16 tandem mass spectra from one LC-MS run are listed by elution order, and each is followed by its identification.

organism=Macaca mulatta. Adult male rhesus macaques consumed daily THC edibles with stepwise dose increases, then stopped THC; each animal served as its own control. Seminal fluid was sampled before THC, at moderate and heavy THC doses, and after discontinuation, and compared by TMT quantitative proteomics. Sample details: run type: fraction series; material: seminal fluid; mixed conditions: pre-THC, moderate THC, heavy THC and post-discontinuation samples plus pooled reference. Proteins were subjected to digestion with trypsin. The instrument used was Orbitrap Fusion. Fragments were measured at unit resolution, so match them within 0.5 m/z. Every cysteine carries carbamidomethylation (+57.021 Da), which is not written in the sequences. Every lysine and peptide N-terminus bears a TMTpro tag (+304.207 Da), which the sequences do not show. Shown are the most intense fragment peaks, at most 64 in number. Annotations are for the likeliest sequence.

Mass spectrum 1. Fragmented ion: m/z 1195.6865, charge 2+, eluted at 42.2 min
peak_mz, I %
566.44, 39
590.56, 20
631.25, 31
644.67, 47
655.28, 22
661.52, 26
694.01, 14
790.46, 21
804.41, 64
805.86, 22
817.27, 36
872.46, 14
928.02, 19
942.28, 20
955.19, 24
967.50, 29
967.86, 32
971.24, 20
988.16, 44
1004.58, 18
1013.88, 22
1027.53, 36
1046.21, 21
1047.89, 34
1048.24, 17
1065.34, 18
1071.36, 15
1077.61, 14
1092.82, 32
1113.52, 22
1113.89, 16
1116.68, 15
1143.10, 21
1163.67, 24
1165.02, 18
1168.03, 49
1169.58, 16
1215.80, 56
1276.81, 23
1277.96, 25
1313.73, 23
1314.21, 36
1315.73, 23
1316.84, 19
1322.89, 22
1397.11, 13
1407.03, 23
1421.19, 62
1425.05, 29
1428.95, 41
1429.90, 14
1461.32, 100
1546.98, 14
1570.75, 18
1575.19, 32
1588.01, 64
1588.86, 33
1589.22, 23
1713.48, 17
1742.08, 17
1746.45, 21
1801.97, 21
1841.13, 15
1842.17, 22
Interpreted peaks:
590.56 → b3
661.52 → a4
1047.89 → a7
1113.89 → y7
1277.96 → b9
1315.73 → y9
1316.84 → y9 iso1
1407.03 → b10-H2O
1425.05 → b10
1428.95 → y10
1429.90 → y10 iso1
1588.01 → b11
1588.86 → b11 iso1
1742.08 → b13
1841.13 → b14
First choice: ATLVCLISDFYPGVVK (strong)
PTMs: only the fixed ones
Molecular formula: C99[13C]14H182N20[15N]4O29S
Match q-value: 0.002

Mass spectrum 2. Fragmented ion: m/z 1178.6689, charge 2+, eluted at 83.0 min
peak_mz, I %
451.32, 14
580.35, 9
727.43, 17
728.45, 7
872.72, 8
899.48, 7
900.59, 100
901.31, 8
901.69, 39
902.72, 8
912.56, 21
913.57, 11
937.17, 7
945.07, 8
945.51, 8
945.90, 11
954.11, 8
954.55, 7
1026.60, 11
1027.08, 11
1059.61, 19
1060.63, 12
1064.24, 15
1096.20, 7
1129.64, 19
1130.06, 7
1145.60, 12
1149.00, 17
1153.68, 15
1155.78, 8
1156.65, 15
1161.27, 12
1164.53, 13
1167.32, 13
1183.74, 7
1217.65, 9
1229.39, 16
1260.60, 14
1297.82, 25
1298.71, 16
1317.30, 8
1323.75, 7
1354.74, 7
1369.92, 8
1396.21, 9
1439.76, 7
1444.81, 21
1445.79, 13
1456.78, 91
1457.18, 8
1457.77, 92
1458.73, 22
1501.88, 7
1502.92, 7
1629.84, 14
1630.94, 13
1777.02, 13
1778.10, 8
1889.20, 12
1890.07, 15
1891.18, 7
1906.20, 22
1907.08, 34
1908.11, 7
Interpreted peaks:
451.32 → y1
580.35 → y2
727.43 → y3
728.45 → y3 iso1
872.72 → a2
900.59 → b2
912.56 → y5
913.57 → y5 iso1
1059.61 → y6
1060.63 → y6 iso1
1155.78 → a4
1156.65 → y7-NH3
1183.74 → b4
1297.82 → b5
1298.71 → b5 iso1
1439.76 → y9-NH3
1444.81 → b6
1445.79 → b6 iso1
1456.78 → y9
1501.88 → b7
1502.92 → b7 iso1
1629.84 → b8
1630.94 → b8 iso1
1777.02 → b9
1778.10 → b9 iso1
1889.20 → y10
1890.07 → y10 iso1
First choice: YKPWNFGQFEK (very strong)
PTMs: only the fixed ones
Molecular formula: C95[13C]21H169N19[15N]6O26
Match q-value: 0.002

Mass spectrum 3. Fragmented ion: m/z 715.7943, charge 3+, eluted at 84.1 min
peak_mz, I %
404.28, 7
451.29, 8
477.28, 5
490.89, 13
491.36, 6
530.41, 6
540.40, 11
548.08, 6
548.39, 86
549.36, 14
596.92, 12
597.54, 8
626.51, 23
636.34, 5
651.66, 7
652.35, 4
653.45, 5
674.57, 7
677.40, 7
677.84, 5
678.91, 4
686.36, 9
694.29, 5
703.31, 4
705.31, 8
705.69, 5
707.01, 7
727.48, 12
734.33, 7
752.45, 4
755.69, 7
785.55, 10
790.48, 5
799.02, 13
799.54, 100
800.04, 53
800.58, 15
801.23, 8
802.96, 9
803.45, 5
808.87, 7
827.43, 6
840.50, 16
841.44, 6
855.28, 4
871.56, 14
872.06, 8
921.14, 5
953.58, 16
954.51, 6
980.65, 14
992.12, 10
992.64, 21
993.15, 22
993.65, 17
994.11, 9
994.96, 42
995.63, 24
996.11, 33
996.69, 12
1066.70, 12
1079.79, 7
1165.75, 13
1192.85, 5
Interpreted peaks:
404.28 → b1
451.29 → y1
477.28 → b5²⁺
490.89 → y3²⁺
530.41 → y2-H2O
540.40 → y4²⁺
548.39 → y2
596.92 → y5²⁺
653.45 → y6²⁺
727.48 → b3
799.54 → b8²⁺
840.50 → b4
841.44 → b4 iso1
871.56 → y9²⁺
953.58 → b5
954.51 → b5 iso1
980.65 → y3
1066.70 → b6
1079.79 → y4
1165.75 → b7
1192.85 → y5
First choice: VYCIILVKPK (very strong)
PTMs: only the fixed ones
Molecular formula: C83[13C]21H176N16[15N]6O22S
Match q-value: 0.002
Protein's organism: Macaca mulatta

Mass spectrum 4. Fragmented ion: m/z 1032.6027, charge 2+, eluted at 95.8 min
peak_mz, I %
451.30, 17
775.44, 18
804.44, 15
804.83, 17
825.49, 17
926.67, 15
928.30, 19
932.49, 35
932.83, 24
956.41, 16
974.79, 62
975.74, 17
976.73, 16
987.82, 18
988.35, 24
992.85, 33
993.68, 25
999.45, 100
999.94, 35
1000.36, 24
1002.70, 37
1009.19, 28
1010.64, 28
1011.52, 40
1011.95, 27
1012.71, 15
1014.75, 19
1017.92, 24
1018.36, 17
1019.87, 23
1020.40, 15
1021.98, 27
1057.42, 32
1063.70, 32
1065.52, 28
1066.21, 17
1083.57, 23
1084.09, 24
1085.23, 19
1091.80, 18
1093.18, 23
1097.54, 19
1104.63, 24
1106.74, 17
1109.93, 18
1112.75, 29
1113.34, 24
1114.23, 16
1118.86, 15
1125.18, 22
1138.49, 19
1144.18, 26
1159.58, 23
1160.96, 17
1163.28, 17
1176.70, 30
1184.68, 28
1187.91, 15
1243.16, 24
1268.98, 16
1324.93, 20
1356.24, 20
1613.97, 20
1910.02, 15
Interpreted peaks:
451.30 → y1
775.44 → b5
825.49 → y4
926.67 → y5
1138.49 → b8
1159.58 → y7-NH3
1176.70 → y7
1613.97 → b12
First choice: LSGNVLSYTFQVK (strong)
PTMs: only the fixed ones
Molecular formula: C83[13C]14H156N18[15N]4O26
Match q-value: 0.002

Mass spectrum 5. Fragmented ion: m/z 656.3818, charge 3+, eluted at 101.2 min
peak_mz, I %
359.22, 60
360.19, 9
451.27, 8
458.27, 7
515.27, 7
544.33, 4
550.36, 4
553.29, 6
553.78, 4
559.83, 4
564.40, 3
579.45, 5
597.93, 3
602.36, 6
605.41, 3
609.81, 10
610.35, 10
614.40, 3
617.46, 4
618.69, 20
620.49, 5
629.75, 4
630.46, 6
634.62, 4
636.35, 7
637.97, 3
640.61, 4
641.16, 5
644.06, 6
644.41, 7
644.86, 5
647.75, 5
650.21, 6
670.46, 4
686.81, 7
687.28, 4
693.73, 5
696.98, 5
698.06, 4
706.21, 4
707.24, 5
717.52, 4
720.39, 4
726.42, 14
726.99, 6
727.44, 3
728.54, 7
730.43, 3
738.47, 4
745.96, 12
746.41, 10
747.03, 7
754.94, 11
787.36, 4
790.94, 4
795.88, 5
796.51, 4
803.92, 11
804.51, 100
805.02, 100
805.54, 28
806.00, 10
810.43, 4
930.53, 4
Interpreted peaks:
359.22 → y3
360.19 → y3 iso1
458.27 → y4
515.27 → y5
602.36 → y6
609.81 → b9-H2O²⁺
618.69 → b9²⁺
644.41 → b3
726.42 → b11²⁺
730.43 → y7
745.96 → b12-H2O²⁺
754.94 → b12²⁺
804.51 → b13²⁺
930.53 → y9
First choice: LLIYAASSLQSGVPSR as its M+1 isotope (strong)
PTMs: only the fixed ones
Molecular formula: C82[13C]7H149N21[15N]2O26

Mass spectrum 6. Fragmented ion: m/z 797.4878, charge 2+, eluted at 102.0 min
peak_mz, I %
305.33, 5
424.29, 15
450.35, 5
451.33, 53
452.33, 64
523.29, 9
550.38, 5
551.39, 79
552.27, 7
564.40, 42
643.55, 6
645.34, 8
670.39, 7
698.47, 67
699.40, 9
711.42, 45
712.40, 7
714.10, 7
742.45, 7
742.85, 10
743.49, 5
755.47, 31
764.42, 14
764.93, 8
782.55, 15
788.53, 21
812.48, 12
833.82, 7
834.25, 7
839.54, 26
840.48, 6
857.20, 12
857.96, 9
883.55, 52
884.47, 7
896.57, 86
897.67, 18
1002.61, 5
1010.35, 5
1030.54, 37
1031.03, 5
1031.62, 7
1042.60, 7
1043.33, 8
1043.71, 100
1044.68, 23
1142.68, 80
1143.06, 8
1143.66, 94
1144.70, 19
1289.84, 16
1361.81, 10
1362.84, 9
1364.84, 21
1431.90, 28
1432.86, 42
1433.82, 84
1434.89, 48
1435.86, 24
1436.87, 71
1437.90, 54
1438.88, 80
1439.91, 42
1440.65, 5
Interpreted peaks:
424.29 → a1
451.33 → y1
452.33 → b1
523.29 → a2
551.39 → b2
552.27 → b2 iso1
564.40 → y2
670.39 → a3
698.47 → b3
699.40 → b3 iso1
711.42 → y3
712.40 → y3 iso1
755.47 → b4
782.55 → y4
788.53 → precursor-H2O²⁺
812.48 → b5
839.54 → y5
840.48 → y5 iso1
883.55 → b6
884.47 → b6 iso1
896.57 → y6
897.67 → y6 iso1
1002.61 → a7
1030.54 → b7
1043.71 → y7
1044.68 → y7 iso1
1142.68 → y8
1143.66 → b8
1144.70 → b8 iso1
First choice: FVFGGAFLK (very strong)
PTMs: only the fixed ones
Molecular formula: C67[13C]14H122N12[15N]4O16
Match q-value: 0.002

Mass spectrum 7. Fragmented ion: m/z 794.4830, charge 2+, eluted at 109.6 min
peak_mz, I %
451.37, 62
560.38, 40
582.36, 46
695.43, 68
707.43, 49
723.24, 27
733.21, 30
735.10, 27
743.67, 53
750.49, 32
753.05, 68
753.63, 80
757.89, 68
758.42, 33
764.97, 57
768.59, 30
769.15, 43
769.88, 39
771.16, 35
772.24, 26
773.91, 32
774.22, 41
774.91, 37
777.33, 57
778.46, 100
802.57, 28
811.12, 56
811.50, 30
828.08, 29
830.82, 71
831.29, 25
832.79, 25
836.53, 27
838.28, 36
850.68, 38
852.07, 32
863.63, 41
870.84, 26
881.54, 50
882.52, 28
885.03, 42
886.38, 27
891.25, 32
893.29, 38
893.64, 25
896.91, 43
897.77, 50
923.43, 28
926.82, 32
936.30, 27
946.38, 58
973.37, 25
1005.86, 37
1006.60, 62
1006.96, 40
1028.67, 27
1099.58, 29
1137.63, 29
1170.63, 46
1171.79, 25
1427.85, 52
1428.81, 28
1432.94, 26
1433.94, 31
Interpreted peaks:
451.37 → y1
560.38 → b3
582.36 → y2
695.43 → y3
707.43 → b4
881.54 → y4
882.52 → y4 iso1
893.64 → b5
1006.60 → b6
1028.67 → y5
1099.58 → y6
1137.63 → b7
1170.63 → y7
1171.79 → y7 iso1
First choice: LAAFWLMK (very strong)
PTMs: only the fixed ones
Molecular formula: C65[13C]14H124N12[15N]4O15S
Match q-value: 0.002

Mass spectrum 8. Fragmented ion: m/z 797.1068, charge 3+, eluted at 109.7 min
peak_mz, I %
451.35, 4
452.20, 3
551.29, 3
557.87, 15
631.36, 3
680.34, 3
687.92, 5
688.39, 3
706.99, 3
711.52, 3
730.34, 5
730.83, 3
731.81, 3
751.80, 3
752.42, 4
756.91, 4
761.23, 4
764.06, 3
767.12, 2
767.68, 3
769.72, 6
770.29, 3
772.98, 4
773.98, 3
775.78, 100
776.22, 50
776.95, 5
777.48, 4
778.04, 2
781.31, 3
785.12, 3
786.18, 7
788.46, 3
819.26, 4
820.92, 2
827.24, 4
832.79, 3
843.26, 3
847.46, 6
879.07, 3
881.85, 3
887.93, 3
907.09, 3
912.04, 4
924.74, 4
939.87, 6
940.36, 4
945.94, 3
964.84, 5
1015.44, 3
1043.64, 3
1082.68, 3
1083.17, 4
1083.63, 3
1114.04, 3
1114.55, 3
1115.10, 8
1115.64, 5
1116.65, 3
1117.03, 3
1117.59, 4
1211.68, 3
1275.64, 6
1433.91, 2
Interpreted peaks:
557.87 → b4²⁺
680.34 → y6
777.48 → y13²⁺
912.04 → b10²⁺
1015.44 → y9
1114.55 → b4
1275.64 → y11
First choice: KVYDFLSTFITSGM(+15.99)R (strong)
PTMs: oxidation on M14
Molecular formula: C97[13C]14H175N21[15N]4O30S
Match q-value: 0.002

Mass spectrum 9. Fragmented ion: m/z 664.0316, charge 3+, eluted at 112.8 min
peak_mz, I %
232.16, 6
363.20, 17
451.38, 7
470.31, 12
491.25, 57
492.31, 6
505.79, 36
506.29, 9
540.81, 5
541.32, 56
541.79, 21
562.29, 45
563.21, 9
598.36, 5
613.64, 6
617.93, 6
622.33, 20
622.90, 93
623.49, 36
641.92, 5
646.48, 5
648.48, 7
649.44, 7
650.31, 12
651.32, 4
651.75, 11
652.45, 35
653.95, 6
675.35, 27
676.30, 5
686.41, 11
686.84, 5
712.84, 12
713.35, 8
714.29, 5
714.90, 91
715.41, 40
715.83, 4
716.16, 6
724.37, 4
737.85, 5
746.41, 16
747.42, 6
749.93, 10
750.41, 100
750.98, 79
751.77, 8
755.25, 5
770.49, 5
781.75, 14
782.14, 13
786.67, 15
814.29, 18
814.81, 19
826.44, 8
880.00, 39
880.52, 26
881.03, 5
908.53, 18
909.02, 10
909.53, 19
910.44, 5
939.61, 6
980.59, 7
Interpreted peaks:
232.16 → y2
363.20 → y3
470.31 → b6²⁺
491.25 → y4
492.31 → y4 iso1
505.79 → b7²⁺
541.32 → b8²⁺
562.29 → y5
563.21 → y5 iso1
622.90 → b9²⁺
675.35 → y6
676.30 → y6 iso1
714.90 → b11²⁺
746.41 → y7
747.42 → y7 iso1
750.41 → b12²⁺
814.81 → b13²⁺
826.44 → b5
880.00 → b14²⁺
908.53 → b15²⁺
909.53 → y8
910.44 → y8 iso1
939.61 → b6
980.59 → y9
First choice: SYTVAIAAYALAQMGR (strong)
PTMs: only the fixed ones
Molecular formula: C83[13C]7H145N21[15N]2O25S
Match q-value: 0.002

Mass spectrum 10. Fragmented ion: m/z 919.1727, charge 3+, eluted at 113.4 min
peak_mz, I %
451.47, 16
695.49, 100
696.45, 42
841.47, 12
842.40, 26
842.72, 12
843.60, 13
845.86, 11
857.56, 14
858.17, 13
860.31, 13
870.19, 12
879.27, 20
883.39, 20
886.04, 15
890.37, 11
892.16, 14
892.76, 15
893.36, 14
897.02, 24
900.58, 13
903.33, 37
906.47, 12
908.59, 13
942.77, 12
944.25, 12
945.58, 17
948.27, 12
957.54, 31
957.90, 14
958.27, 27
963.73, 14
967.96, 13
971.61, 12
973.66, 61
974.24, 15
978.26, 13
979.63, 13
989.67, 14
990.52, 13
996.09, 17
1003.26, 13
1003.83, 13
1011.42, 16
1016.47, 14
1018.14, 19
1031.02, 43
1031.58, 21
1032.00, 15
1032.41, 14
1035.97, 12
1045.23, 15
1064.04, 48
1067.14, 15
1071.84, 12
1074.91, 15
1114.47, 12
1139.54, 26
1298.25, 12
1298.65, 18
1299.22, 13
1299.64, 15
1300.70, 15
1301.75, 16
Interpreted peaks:
451.47 → y1
695.49 → y3
696.45 → y3 iso1
842.40 → y4
957.54 → b13²⁺
979.63 → y5
1011.42 → b5
1031.02 → b14²⁺
1139.54 → b6
First choice: WFMLEQPEIQVAHFPFK (strong)
PTMs: only the fixed ones
Molecular formula: C121[13C]14H197N25[15N]4O30S
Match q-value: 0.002

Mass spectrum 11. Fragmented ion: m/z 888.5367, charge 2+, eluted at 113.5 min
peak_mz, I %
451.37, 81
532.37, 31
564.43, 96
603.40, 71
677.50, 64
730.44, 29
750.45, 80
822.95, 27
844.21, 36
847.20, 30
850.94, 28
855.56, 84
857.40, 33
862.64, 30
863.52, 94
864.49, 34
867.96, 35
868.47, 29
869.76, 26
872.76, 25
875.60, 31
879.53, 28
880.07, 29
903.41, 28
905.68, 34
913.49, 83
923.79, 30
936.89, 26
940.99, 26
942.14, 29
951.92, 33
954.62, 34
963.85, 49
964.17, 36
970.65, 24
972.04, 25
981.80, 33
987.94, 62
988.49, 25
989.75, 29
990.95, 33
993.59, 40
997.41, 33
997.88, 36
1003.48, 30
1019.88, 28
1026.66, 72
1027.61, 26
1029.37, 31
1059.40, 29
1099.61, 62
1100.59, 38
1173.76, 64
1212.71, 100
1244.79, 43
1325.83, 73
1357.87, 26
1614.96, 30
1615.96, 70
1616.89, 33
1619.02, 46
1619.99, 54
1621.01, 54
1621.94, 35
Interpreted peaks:
451.37 → y1
532.37 → b2
564.43 → y2
603.40 → b3
677.50 → y3
750.45 → b4
863.52 → y4
864.49 → y4 iso1
879.53 → precursor-H2O²⁺
913.49 → b5
1026.66 → y5
1027.61 → y5 iso1
1099.61 → b6
1100.59 → b6 iso1
1173.76 → y6
1212.71 → b7
1244.79 → y7
1325.83 → b8
1357.87 → y8
First choice: NLAFYWILK (very strong)
PTMs: only the fixed ones
Molecular formula: C76[13C]14H136N14[15N]4O18
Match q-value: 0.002
Protein's organism: Macaca mulatta

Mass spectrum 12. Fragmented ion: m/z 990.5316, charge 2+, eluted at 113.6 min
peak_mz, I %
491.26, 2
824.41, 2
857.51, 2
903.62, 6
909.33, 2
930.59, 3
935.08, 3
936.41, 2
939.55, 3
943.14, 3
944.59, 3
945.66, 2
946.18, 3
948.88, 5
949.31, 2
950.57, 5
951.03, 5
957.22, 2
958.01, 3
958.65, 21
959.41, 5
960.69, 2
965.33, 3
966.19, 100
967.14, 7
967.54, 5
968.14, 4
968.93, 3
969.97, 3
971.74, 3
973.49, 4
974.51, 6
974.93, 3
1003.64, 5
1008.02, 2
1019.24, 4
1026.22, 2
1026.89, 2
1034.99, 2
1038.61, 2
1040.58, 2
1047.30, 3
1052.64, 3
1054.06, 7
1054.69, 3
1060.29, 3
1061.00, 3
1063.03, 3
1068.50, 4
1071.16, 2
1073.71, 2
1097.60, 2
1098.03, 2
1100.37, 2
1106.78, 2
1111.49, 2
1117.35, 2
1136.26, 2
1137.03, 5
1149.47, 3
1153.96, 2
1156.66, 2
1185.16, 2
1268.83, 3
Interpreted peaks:
491.26 → b1
824.41 → b3
857.51 → y5
939.55 → b4
1052.64 → b5
1156.66 → y8
First choice: WFWDLATGTM(+15.99)K (strong)
PTMs: oxidation on M10
Molecular formula: C81[13C]14H140N16[15N]4O23S
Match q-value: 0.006

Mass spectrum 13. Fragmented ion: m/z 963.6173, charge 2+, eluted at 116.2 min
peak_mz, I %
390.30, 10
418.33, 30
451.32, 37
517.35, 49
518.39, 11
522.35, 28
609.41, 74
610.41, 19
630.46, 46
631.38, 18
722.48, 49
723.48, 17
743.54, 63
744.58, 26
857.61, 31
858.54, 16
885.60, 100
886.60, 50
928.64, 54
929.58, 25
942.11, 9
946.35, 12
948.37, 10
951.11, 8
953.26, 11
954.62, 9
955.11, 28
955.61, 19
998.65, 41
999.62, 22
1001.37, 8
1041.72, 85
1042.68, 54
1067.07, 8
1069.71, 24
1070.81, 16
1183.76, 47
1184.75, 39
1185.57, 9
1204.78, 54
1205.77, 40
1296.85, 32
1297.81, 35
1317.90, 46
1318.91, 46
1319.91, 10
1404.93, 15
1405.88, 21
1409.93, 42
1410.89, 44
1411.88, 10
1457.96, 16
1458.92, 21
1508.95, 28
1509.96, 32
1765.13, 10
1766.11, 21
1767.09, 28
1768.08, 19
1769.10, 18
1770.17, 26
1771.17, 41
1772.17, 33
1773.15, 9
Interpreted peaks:
390.30 → a1
418.33 → b1
451.32 → y1
517.35 → b2
518.39 → b2 iso1
522.35 → y2
609.41 → y3
610.41 → y3 iso1
630.46 → b3
631.38 → b3 iso1
722.48 → y4
723.48 → y4 iso1
743.54 → b4
744.58 → b4 iso1
857.61 → b5
858.54 → b5 iso1
885.60 → y5
886.60 → y5 iso1
928.64 → b6
929.58 → b6 iso1
954.62 → precursor-H2O²⁺
998.65 → y6
999.62 → y6 iso1
1041.72 → b7
1042.68 → b7 iso1
1069.71 → y7
1070.81 → y7 iso1
1183.76 → y8
1184.75 → y8 iso1
1204.78 → b8
1205.77 → b8 iso1
1296.85 → y9
1317.90 → b9
1318.91 → b9 iso1
1404.93 → b10
1409.93 → y10
1410.89 → y10 iso1
1457.96 → b11-H2O
1458.92 → b11-NH3
1508.95 → y11
1509.96 → y11 iso1
First choice: LVLLNAIYLSAK (very strong)
PTMs: only the fixed ones
Molecular formula: C79[13C]14H158N16[15N]4O22
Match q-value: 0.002

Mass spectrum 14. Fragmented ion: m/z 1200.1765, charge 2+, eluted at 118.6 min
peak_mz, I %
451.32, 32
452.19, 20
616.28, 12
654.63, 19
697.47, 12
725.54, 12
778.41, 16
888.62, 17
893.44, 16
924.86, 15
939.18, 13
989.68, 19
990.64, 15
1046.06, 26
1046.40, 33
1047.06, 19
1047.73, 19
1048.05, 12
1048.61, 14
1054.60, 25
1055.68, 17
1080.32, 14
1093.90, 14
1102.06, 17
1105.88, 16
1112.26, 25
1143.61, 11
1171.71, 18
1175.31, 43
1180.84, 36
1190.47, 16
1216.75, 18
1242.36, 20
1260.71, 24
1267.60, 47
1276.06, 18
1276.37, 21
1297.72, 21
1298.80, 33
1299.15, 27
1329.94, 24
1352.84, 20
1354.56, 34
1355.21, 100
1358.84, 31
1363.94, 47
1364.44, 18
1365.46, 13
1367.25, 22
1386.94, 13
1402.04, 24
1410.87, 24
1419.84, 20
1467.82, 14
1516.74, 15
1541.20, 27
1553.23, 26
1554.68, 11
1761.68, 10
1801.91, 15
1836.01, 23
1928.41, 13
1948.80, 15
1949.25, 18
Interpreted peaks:
451.32 → y1
697.47 → a3
725.54 → b3
989.68 → y6
990.64 → y6 iso1
1363.94 → y9
1410.87 → b9
1836.01 → b13
1949.25 → b14
First choice: FICPLTGMWPINTLK (strong)
PTMs: only the fixed ones
Molecular formula: C100[13C]14H181N21[15N]4O26S2
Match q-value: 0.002

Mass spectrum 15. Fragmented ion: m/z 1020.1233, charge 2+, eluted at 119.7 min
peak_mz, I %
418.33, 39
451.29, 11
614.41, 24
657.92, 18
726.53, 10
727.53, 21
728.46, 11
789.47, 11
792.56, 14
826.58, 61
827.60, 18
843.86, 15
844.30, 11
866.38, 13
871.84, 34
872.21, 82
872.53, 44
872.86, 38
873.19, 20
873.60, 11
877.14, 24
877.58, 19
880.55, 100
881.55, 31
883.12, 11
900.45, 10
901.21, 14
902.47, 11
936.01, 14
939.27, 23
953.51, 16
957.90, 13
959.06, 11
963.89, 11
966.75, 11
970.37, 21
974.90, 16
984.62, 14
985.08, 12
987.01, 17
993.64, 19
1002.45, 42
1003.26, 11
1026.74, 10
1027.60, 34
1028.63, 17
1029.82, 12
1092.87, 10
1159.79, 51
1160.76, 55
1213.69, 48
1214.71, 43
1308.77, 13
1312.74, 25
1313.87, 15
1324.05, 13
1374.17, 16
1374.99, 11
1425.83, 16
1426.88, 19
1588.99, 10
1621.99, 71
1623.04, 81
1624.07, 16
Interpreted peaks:
418.33 → b1
451.29 → y1
614.41 → b3
726.53 → y4
727.53 → b4
728.46 → b4 iso1
826.58 → b5
827.60 → b5 iso1
880.55 → y6
881.55 → y6 iso1
1027.60 → y7
1028.63 → y7 iso1
1159.79 → b7
1213.69 → y8
1214.71 → y8 iso1
1312.74 → y9
1425.83 → y10
1588.99 → b12
1621.99 → y12
1623.04 → y12 iso1
First choice: LPVLVWFPGGAFK (very strong)
PTMs: only the fixed ones
Molecular formula: C90[13C]14H157N17[15N]4O20
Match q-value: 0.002
Protein's organism: Macaca mulatta

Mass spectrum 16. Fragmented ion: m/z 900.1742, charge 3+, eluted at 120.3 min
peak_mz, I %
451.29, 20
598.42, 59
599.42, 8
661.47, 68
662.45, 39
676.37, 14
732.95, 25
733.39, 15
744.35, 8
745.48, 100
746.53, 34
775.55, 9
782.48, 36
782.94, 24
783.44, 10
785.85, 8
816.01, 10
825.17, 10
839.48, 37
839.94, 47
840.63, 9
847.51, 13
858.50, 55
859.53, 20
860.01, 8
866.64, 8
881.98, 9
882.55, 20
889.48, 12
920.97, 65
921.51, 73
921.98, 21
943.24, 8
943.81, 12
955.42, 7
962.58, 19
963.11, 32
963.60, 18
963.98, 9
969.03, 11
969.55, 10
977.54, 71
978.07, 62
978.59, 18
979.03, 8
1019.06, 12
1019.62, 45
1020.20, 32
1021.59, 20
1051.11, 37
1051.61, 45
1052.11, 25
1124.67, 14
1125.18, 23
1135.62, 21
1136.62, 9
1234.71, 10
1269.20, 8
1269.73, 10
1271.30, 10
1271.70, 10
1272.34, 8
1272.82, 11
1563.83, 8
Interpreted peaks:
451.29 → y1
598.42 → y2
599.42 → y2 iso1
676.37 → b9²⁺
732.95 → b10²⁺
745.48 → y3
746.53 → y3 iso1
782.48 → b11²⁺
839.94 → b12²⁺
858.50 → y4
859.53 → y4 iso1
920.97 → b13²⁺
969.03 → b14-NH3²⁺ or b14-H2O²⁺
977.54 → b14²⁺
1019.06 → y14²⁺
1021.59 → y5
1051.11 → b15²⁺
1135.62 → y6
1136.62 → y6 iso1
1234.71 → y7
1563.83 → b11
First choice: ELDRDTVFALVNYIFFK (very strong)
PTMs: only the fixed ones
Molecular formula: C116[13C]14H198N24[15N]4O33
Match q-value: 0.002